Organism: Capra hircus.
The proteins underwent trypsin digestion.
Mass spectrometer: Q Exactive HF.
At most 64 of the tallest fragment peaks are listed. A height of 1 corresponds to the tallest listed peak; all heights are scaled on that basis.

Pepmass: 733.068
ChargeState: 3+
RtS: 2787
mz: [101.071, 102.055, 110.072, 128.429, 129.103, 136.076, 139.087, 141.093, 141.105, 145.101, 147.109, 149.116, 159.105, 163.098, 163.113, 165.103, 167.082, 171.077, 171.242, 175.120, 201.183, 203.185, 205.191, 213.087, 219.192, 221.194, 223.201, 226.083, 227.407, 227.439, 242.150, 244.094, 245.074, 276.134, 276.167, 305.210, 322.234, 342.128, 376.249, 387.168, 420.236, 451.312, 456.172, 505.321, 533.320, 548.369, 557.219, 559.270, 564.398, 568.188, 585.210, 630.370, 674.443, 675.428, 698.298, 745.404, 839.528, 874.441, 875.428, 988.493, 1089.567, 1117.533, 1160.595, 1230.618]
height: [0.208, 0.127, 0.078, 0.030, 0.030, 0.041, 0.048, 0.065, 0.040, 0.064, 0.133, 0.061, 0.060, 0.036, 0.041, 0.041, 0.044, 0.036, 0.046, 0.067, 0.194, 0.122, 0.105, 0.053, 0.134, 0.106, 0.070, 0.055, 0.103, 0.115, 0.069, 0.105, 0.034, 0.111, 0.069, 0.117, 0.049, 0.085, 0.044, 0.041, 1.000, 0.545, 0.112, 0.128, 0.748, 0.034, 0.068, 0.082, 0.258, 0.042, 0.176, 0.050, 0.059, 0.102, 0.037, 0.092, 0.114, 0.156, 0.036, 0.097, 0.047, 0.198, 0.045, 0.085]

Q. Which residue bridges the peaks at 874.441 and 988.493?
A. Gap: 114.052 | Match: asparagine (N) | Residue mass: 114.043

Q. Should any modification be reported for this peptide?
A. Yes. To report: an iTRAQ 8-plex tag on the N-terminus, deamidation on N4 and an iTRAQ 8-plex tag on K13.

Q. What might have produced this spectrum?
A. [+304.2054]-DIPN[+0.9840]ENELQFQIK[+304.2054] - 0.98

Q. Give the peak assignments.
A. 101.071 Q immonium; 102.055 E immonium; 213.087 int(PN[+0.9840]); 226.083 int(EN-H2O); 242.150 int(LQ); 244.094 int(EN); 245.074 int(N[+0.9840]E); 276.134 int(QF); 305.210 whole tag; 342.128 int(PN[+0.9840]E); 420.236 b1; 451.312 y1; 456.172 int(PN[+0.9840]EN); 505.321 a2; 533.320 b2; 564.398 y2; 585.210 int(PN[+0.9840]ENE); 630.370 b3; 674.443 y3-H2O; 675.428 y3-NH3; 698.298 int(PN[+0.9840]ENEL); 745.404 b4; 839.528 y4; 874.441 b5; 988.493 b6; 1117.533 b7; 1230.618 b8

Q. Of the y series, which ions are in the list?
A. y1, y2 and y4.

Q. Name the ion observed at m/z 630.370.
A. That peak, m/z 630.370, is b3: the first 3 residues (DIP), charge 1+.